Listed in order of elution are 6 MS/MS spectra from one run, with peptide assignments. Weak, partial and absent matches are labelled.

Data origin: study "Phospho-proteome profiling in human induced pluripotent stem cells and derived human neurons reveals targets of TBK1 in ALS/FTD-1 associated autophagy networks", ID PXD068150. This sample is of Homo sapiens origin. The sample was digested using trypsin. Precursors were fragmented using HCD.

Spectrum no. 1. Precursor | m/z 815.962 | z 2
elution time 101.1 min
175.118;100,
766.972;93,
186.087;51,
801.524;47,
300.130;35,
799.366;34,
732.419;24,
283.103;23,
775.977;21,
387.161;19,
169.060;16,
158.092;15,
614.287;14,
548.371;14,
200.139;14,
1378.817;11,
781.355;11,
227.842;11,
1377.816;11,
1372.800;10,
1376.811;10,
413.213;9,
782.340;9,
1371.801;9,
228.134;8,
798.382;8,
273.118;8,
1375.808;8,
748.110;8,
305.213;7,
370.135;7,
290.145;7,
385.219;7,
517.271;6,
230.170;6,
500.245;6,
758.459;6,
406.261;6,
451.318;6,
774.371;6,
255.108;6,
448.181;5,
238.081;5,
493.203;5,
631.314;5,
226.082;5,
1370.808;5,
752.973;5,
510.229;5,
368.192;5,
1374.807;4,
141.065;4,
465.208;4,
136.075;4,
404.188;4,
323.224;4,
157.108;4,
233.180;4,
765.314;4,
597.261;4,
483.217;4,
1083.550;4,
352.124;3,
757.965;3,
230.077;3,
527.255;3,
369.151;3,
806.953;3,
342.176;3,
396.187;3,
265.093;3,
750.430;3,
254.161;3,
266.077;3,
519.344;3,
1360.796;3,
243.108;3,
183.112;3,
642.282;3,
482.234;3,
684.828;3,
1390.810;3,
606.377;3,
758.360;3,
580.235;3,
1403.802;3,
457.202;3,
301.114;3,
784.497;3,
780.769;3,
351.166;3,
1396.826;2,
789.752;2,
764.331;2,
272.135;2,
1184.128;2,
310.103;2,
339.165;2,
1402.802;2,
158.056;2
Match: [+304.2071]-TLSGS[+79.9663]PRPK[+304.2071] 0.98
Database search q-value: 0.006; Source protein: CDK5 and ABL1 enzyme substrate 1 (CABLES1, Q8TDN4); Measured neutral mass: 1629.909 Da
Explained peaks: 305.213 [tag ion], 406.261 [b1], 451.318 [y1], 519.344 [b2], 548.371 [y2], 606.377 [b3], 732.419 [b5-H3PO4], 766.972 [parent-H3PO4(2+)], 784.497 [y4-NH3], 801.524 [y4], 806.953 [parent-H2O(2+)], 1083.550 [b7]

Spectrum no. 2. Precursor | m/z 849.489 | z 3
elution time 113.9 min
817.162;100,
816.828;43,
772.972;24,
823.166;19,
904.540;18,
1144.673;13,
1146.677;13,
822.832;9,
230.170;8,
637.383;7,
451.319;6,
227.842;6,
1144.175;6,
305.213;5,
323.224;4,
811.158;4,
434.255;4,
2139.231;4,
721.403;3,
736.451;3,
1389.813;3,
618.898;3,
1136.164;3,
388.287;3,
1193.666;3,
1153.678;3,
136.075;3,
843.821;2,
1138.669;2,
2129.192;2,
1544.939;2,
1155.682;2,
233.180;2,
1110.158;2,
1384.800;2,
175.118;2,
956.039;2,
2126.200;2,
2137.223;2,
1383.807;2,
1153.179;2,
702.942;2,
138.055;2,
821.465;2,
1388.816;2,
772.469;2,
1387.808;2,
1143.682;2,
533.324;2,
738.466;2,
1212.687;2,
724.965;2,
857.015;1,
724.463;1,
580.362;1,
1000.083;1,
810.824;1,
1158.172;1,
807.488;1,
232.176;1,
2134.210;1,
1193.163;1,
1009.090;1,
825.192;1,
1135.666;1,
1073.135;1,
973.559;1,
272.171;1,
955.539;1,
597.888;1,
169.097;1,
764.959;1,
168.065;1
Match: [+304.2071]-EK[+304.2071]LTRPAAS[+79.9663]PAVGEK[+304.2071] 0.99
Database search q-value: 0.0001; Source protein: CLK4-associating serine/arginine rich protein (CLASRP, Q8N2M8); Measured neutral mass: 2545.445 Da
Explained peaks: 305.213 [tag ion], 434.255 [b1], 451.319 [y1], 580.362 [y2], 618.898 [b5(2+)], 637.383 [y3], 702.942 [b7(2+)], 736.451 [y4], 738.466 [b8(2+)], 772.972 [b9-H3PO4(2+)], 807.488 [y5], 816.828 [parent-H3PO4(3+)], 817.162 [parent-H3PO4(3+)+i], 857.015 [b11-H3PO4(2+)], 904.540 [y6], 955.539 [b12(2+)], 956.039 [b12(2+)+i], 973.559 [y7-H3PO4], 1212.687 [y10-H3PO4], 1544.939 [b9-H3PO4]

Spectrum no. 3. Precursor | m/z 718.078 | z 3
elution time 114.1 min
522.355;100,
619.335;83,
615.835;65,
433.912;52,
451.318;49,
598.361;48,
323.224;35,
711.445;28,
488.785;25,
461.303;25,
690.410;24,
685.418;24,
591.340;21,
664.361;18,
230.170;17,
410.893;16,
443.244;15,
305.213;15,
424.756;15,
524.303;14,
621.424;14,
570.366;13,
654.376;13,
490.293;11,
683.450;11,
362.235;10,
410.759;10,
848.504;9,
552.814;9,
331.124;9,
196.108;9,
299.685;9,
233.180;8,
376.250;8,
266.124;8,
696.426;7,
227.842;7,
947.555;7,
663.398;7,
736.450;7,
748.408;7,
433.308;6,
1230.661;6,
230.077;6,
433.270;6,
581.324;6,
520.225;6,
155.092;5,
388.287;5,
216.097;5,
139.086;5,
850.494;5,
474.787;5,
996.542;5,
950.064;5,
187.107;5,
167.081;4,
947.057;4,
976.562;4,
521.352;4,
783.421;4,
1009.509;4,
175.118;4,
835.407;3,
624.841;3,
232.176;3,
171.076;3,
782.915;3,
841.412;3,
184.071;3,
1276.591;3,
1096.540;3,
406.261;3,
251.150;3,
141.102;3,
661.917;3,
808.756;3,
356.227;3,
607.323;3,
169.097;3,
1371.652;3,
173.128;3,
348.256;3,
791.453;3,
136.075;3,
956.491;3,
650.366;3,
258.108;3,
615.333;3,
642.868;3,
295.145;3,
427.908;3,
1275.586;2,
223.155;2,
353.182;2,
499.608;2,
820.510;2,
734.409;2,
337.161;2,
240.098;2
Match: [+304.2071]-TVGQTVK[+304.2071]S[+79.9663]PDK[+304.2071] 0.90
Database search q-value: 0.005; Source protein: KATNB1-like protein 1 (KATNBL1, Q9H079); Measured neutral mass: 2151.212 Da
Explained peaks: 305.213 [tag ion], 406.261 [b1], 433.308 [y1-H2O], 451.318 [y1], 661.917 [b7(2+)], 663.398 [y3], 685.418 [parent-H3PO4(3+)], 690.410 [b4], 696.426 [b8-H3PO4(2+)], 791.453 [b5]

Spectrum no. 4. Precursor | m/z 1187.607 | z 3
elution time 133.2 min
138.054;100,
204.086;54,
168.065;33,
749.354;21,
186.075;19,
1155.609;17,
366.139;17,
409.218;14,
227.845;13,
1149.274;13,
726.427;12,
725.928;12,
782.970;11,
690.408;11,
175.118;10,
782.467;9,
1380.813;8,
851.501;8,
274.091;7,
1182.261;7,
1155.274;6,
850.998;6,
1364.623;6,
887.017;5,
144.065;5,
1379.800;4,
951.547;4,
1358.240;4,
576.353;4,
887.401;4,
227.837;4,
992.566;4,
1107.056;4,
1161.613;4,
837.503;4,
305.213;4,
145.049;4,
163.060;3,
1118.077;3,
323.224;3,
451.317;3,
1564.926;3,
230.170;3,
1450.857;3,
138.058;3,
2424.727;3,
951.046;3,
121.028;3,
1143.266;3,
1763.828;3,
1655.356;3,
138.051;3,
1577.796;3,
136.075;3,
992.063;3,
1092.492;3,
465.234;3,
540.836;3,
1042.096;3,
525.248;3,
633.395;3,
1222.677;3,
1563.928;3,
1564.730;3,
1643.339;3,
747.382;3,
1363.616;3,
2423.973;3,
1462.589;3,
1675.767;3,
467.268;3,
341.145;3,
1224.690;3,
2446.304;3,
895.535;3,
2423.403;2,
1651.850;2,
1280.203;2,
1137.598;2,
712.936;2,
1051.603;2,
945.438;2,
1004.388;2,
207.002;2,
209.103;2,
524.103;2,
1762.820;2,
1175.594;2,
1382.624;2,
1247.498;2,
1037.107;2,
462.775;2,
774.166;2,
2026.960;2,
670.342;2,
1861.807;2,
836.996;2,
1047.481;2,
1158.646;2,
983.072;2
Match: [+304.2071]-K[+304.2071]NQTALDALHAQTVSQTAASS[+79.9663]PQDAYR 0.70; [+304.2071]-K[+304.2071]NQTALDALHAQTVSQTAAS[+79.9663]SPQDAYR 0.10
These differ only in where the modification sits.
Source protein: Histone-lysine N-methyltransferase, H3 lysine-79 specific (DOT1L, Q8TEK3); Measured neutral mass: 3559.799 Da
Explained peaks (best match): 136.075 [imm. Y], 175.118 [y1], 305.213 [tag ion], 409.218 [y3], 540.836 [b4(2+)], 576.353 [b5(2+)], 690.408 [b7(2+)], 725.928 [b8(2+)], 726.427 [b8(2+)+i], 749.354 [y6], 782.467 [b9(2+)], 782.970 [b9(2+)+i], 850.998 [b10(2+)], 851.501 [b10(2+)+i], 992.063 [b13-H2O(2+)], 992.566 [b13-H2O(2+)+i], 1042.096 [b14-NH3(2+)], 1047.481 [y10-H3PO4], 1363.616 [y13-H3PO4], 1379.800 [b7], 1450.857 [b8], 1563.928 [b9], 1564.926 [b9+i], 1762.820 [y17-H3PO4], 1763.828 [y17-H3PO4+i]

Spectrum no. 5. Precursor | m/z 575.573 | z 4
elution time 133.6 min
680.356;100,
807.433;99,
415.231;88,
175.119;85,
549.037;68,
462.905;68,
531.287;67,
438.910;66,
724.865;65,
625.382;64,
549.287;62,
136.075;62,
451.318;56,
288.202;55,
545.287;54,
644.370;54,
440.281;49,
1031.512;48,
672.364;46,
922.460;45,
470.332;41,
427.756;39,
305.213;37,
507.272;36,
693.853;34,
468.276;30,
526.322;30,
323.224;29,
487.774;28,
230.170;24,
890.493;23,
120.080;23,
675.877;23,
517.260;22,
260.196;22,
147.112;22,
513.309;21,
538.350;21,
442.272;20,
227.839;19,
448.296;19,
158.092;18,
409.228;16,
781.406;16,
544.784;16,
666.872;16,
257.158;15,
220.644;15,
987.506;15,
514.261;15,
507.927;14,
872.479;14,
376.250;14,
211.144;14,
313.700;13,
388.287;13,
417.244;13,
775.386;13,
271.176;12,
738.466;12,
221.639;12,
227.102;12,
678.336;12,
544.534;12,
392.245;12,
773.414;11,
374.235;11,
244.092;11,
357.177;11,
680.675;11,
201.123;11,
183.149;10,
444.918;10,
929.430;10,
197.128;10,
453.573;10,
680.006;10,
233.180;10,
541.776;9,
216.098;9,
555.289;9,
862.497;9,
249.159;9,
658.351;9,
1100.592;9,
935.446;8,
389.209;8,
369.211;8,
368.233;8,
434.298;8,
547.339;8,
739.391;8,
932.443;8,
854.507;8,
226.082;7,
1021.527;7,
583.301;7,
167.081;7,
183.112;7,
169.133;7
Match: [+304.2071]-SK[+304.2071]ASS[+79.9663]PSDIISSK[+304.2071] 0.75; [+304.2071]-SK[+304.2071]AS[+79.9663]SPSDIISSK[+304.2071] 0.25
These differ only in where the modification sits.
Source protein: Zinc finger protein 608 (ZNF608, Q9ULD9); Measured neutral mass: 2298.263 Da
Explained peaks (best match): 305.213 [tag ion], 392.245 [b1], 448.296 [b3(2+)], 451.318 [y1], 526.322 [b5-H3PO4(2+)], 538.350 [y2], 625.382 [y3], 658.351 [b7-H2O(2+)], 675.877 [b8-H3PO4(2+)], 724.865 [b8(2+)], 738.466 [y4], 781.406 [b9(2+)]

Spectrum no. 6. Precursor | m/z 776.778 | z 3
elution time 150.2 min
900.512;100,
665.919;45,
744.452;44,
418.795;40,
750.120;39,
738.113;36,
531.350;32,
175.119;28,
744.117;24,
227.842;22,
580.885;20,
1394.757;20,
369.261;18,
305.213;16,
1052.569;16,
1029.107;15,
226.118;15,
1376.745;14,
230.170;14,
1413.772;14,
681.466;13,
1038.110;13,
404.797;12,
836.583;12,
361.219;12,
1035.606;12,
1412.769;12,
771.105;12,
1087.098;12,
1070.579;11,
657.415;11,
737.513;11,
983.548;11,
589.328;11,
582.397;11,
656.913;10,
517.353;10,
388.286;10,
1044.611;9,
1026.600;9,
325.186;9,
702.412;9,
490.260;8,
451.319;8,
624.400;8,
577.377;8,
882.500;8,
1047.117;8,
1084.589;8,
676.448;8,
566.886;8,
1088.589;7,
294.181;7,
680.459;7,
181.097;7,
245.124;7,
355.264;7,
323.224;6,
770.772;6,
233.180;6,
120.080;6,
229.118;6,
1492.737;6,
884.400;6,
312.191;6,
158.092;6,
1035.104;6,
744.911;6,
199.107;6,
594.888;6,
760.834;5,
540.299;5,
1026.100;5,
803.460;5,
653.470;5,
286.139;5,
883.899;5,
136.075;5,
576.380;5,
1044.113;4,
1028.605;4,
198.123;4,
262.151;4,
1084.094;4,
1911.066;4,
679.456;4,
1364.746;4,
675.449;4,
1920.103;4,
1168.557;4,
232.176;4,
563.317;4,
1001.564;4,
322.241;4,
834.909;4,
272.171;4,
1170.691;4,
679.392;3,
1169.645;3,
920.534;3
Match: [+304.2071]-K[+304.2071]VPQVST[+79.9663]PTLVEVSR 0.95; [+304.2071]-K[+304.2071]VPQVS[+79.9663]TPTLVEVSR 0.05
These differ only in where the modification sits.
Measured neutral mass: 2327.312 Da
Explained peaks (best match): 158.092 [y1-NH3], 175.119 [y1], 181.097 [internal-PT-H2O], 198.123 [internal-PQ-CO], 199.107 [internal-PT], 226.118 [internal-PQ], 229.118 [internal-VE], 245.124 [y2-NH3], 262.151 [y2], 294.181 [internal-PTL-H2O], 305.213 [tag ion], 312.191 [internal-PTL], 325.186 [internal-VPQ], 361.219 [y3], 369.261 [b1(2+)], 418.795 [b2(2+)], 490.260 [y4], 531.350 [b4(2+)], 540.299 [internal-PTLVE], 580.885 [b5(2+)], 589.328 [y5], 624.400 [b6(2+)], 665.919 [b7-H3PO4(2+)], 702.412 [y6], 737.513 [b1], 744.117 [parent-H3PO4(3+)], 744.452 [parent-H3PO4(3+)+i], 770.772 [parent-H2O(3+)], 771.105 [parent-NH3(3+)], 803.460 [y7], 836.583 [b2], 882.500 [y8-H2O], 900.512 [y8], 983.548 [y9-H3PO4], 1070.579 [y10-H3PO4], 1168.557 [y10], 1169.645 [y11-H3PO4], 1394.757 [y13-H3PO4], 1492.737 [y13]